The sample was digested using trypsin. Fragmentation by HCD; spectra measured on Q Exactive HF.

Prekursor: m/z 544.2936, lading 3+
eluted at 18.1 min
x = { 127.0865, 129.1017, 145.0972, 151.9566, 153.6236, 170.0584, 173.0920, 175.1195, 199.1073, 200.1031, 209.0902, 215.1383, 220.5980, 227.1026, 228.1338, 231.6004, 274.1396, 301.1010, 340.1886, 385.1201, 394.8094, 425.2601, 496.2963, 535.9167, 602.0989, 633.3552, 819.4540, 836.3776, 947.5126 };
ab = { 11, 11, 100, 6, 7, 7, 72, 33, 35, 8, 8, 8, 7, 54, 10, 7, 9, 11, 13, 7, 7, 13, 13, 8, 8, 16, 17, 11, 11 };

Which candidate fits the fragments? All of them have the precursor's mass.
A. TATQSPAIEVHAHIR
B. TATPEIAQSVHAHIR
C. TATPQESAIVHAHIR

TATPEIAQSVHAHIR, option B.

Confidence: confident
Peak identities: 145.0972: a2 | 173.0920: b2 | 227.1026: PE internal | 199.1073: TP internal | 175.1195: y1 | 819.4540: y7 | 633.3552: y5 | 425.2601: y3 | 496.2963: y4 | 947.5126: y8 | 274.1396: b3 | 200.1031: AQ internal | 209.0902: PE-H2O internal